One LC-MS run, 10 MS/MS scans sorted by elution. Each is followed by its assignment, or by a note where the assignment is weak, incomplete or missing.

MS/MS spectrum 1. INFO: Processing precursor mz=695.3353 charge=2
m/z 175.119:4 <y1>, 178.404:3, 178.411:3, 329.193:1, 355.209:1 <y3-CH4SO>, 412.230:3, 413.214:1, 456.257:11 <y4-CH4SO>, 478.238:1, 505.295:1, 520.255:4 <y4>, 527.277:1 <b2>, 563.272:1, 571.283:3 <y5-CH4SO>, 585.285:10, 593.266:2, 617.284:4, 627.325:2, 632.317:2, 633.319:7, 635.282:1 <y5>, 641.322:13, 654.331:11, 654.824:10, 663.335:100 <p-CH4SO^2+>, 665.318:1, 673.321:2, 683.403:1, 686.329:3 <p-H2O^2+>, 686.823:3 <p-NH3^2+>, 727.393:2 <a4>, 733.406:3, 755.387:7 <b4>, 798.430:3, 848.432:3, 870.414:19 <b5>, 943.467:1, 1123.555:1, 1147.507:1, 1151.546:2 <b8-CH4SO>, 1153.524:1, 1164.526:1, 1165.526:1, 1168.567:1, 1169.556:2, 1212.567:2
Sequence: (tmtpro)-AELDDTPM(ox)R + a sodium ion in place of a proton (+21.982 Da) (site open)
Assignment confidence: 90%
From protein: Splicing factor, proline- and glutamine-rich (SFPQ, P23246) | Location: 350-358 | Observed mass: 1388.656 Da

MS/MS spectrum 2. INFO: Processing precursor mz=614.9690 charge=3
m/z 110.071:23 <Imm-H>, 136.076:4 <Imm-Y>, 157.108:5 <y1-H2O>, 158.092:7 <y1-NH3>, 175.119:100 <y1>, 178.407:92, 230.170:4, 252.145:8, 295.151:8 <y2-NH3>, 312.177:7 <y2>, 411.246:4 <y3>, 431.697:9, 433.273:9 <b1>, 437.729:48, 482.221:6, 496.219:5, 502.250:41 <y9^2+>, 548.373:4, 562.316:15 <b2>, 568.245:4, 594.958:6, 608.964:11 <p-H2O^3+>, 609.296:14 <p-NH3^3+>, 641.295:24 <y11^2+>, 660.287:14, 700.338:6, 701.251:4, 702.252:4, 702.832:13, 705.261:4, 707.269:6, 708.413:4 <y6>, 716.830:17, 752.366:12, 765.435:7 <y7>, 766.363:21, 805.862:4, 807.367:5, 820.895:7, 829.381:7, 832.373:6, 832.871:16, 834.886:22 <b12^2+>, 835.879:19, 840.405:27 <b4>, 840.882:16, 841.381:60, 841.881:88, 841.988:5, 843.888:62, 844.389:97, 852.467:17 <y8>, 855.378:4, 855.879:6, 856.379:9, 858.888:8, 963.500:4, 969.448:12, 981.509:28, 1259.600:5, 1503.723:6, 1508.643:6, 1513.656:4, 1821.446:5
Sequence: (tmtpro)-QEYDESGPSIVHR and a sodium ion in place of a proton (+21.982 Da), position not fixed by the fragments
Assignment confidence: 90%
Observed mass: 1841.885 Da

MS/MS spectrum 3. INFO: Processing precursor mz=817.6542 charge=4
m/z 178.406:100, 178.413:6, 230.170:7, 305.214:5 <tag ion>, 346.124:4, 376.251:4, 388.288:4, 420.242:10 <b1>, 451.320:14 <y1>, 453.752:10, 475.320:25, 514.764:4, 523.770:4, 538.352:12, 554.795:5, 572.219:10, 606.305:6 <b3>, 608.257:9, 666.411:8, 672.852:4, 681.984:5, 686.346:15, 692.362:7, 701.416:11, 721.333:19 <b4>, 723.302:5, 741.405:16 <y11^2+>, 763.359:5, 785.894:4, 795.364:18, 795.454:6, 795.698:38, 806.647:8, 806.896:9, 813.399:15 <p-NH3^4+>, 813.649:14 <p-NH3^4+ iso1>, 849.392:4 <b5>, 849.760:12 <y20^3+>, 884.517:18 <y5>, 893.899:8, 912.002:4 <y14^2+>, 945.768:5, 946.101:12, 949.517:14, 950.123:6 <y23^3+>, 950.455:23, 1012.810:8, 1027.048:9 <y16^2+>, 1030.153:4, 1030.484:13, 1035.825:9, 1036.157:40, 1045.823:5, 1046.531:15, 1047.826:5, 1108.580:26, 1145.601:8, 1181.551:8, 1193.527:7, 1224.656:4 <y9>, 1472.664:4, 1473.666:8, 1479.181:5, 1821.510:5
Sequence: (tmtpro)-DGEDQTQDTELVETRPAGDGTFQK(tmtpro) with a sodium ion in place of a proton (+21.982 Da) (unlocalised)
Assignment confidence: 40%
Observed mass: 3266.588 Da

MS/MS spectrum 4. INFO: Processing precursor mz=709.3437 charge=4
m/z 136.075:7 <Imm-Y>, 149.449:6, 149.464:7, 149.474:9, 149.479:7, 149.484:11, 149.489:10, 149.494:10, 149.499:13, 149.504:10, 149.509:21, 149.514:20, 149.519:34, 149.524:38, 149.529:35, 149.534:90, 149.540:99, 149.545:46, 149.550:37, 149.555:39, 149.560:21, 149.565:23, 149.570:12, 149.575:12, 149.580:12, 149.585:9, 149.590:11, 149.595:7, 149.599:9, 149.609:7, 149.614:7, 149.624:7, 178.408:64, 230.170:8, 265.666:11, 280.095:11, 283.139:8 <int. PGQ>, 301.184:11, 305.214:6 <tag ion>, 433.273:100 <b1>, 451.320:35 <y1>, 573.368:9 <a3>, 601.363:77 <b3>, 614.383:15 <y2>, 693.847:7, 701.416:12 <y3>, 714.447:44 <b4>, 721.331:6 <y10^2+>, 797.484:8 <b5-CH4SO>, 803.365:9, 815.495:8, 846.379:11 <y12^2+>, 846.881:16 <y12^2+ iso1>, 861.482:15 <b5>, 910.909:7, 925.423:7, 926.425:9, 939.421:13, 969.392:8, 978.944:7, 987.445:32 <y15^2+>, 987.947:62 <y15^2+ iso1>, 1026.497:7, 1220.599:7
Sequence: (tmtpro)-QPAIM(ox)PGQSYGLEDGSC(cam)SYK(tmtpro) with a sodium ion in place of a proton (+21.982 Da); the site is not settled
Assignment confidence: 40%
Observed mass: 2833.346 Da

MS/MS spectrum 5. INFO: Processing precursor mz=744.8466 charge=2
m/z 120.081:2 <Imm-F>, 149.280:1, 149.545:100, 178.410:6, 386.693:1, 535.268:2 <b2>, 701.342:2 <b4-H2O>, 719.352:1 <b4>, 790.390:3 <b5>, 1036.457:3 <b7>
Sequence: (tmtpro)-DDPSAMDFVTS
Assignment confidence: 90%
PTMs: a TMTpro tag on the N-terminus | Chemical formula: C57[13C]7H98N12[15N]2O24S | Precursor mass error: +0.8 ppm | Matched intensity: 11% | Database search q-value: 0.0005 | From protein: SUMO-activating enzyme subunit 2 (UBA2, Q9UBT2) | Location: 347-357 | Observed mass: 1487.679 Da

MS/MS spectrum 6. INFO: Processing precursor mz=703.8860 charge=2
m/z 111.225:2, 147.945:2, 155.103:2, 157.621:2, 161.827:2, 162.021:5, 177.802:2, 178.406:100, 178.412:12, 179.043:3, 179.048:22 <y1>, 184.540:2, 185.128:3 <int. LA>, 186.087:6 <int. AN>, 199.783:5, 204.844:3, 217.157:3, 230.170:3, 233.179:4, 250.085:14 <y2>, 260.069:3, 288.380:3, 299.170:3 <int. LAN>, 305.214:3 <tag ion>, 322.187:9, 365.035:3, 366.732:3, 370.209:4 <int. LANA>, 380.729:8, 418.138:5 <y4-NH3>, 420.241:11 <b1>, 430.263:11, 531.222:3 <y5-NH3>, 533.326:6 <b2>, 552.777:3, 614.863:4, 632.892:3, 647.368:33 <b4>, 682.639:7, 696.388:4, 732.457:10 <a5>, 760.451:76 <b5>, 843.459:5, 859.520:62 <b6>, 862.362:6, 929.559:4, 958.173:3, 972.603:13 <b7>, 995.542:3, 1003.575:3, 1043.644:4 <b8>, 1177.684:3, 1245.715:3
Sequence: (tmtpro)-DLGGIVLANAC(cam)
Assignment confidence: 99%
PTMs: a TMTpro tag on the N-terminus and carbamidomethylation on C11 | Chemical formula: C54[13C]7H104N14[15N]2O19S | Precursor mass error: +1.0 ppm | Matched intensity: 54% | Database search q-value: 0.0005 | From protein: Aconitate hydratase, mitochondrial (ACO2, Q99798) | Location: 438-448 | Observed mass: 1405.757 Da

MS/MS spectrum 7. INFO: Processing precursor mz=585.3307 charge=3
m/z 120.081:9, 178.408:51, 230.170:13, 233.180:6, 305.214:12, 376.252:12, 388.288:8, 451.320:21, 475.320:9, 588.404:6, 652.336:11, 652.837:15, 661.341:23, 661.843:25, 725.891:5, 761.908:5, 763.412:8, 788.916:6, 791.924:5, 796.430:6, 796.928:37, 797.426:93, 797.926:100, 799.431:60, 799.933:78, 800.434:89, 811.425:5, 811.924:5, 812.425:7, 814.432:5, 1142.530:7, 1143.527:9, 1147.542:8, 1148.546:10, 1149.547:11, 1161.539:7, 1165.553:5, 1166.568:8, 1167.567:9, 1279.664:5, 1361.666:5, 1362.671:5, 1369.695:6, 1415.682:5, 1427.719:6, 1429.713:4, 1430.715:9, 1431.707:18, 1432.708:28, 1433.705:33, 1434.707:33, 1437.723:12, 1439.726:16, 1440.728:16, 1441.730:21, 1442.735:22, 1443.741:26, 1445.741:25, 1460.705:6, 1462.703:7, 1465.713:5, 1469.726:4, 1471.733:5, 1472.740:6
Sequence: none found
Observed mass: 1752.970 Da

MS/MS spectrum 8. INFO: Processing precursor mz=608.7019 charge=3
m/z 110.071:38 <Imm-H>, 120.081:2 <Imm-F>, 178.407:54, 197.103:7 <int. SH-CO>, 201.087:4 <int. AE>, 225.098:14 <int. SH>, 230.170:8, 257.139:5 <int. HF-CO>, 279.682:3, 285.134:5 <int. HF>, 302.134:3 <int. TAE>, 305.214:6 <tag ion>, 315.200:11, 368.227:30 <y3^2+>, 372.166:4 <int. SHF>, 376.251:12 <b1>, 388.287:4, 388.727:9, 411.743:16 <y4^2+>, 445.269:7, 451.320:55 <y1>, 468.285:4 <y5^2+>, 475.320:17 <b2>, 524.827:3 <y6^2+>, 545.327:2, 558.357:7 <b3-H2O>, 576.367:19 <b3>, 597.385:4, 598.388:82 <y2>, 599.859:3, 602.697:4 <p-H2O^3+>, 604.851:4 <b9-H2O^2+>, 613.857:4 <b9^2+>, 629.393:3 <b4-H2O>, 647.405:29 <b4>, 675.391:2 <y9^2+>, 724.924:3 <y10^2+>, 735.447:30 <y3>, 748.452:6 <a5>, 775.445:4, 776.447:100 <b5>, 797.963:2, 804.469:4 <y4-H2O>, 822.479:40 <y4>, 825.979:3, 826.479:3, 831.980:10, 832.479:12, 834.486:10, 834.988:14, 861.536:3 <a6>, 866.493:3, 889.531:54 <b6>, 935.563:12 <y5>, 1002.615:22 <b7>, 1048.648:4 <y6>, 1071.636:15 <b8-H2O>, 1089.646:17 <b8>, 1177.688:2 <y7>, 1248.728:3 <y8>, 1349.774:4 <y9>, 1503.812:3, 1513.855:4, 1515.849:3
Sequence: (tmtpro)-AVTAELLSHFK(tmtpro)
Assignment confidence: 99%
PTMs: a TMTpro tag on the N-terminus and a TMTpro tag on K11 | Chemical formula: C72[13C]14H140N16[15N]4O22 | Precursor mass error: +2.0 ppm | Matched intensity: 80% | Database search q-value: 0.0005 | From protein: Ethanolamine-phosphate cytidylyltransferase (PCYT2, Q99447) | Location: 291-301 | Observed mass: 1823.084 Da

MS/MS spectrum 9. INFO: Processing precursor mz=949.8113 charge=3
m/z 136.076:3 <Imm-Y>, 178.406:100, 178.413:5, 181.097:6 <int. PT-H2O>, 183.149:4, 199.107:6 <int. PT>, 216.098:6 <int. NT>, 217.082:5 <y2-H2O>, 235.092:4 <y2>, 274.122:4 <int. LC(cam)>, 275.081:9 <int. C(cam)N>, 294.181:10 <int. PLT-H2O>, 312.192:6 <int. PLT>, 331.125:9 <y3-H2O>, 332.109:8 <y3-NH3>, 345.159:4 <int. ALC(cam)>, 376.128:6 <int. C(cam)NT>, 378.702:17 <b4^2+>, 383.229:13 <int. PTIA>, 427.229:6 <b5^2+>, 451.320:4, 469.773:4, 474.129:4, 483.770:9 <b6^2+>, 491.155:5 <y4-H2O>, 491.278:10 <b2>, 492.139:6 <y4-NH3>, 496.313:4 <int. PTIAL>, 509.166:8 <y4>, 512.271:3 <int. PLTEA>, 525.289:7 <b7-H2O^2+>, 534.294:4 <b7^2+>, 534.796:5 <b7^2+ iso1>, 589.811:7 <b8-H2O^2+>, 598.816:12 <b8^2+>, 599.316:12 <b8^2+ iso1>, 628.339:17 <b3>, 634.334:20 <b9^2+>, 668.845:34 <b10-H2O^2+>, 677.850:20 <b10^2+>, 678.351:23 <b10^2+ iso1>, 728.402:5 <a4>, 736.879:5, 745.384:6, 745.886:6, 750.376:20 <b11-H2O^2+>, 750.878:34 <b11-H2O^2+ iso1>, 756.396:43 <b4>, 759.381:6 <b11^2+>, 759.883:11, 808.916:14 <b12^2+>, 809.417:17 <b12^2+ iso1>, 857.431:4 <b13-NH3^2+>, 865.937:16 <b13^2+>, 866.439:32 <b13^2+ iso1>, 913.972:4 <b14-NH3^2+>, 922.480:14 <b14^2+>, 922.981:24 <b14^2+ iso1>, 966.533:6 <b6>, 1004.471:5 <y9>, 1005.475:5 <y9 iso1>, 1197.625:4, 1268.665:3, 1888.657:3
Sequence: (tmtpro)-ADHQPLTEASYVNLPTIALC(cam)NTD
Assignment confidence: 99%
PTMs: a TMTpro tag on the N-terminus and carbamidomethylation on C20 | Chemical formula: C117[13C]7H196N30[15N]2O42S | Precursor mass error: +1.4 ppm | Matched intensity: 78% | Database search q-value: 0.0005 | Observed mass: 2846.412 Da

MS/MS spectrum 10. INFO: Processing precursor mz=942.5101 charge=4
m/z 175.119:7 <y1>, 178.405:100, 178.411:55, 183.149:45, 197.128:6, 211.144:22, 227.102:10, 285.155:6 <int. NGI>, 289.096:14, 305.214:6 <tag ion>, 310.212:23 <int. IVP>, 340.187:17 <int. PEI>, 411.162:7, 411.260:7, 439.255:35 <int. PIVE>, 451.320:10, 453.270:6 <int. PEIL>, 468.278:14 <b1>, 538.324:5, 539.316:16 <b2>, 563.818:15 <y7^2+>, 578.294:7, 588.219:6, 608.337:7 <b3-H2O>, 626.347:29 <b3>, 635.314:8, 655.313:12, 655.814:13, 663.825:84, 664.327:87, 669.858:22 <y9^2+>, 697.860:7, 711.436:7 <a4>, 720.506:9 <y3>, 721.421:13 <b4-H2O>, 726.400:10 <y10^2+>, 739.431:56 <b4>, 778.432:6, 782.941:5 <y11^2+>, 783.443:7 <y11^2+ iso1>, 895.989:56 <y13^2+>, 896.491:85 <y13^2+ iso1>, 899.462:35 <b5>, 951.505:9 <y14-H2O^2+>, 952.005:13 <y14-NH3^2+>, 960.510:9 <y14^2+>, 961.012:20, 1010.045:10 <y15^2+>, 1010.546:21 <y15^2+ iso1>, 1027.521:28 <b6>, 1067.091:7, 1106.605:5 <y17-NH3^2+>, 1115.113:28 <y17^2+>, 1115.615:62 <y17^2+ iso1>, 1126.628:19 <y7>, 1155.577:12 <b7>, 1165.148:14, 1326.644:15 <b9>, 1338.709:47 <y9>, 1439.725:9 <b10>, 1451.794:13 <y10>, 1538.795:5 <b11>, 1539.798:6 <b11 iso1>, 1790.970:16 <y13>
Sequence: (tmtpro)-YASIC(cam)QQNGIVPIVEPEILPDGD(-h2o)HDLK(tmtpro)R
Assignment confidence: 45%
Other possibilities: (tmtpro)-YASIC(cam)QQNGIVPIVEPEILPDGDHD(-h2o)LK(tmtpro)R - 45%
Observed mass: 3766.011 Da

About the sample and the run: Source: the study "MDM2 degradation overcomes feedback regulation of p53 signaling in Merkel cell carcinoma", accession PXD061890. Species of origin: Homo sapiens. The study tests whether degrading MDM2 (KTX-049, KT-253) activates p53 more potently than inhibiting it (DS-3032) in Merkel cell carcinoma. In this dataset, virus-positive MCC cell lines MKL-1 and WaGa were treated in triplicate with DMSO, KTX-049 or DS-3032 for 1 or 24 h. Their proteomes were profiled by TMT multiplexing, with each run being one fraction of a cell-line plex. The proteins underwent trypsin digestion. For these measurements the instrument was Orbitrap Fusion Lumos and fragmentation was done by HCD.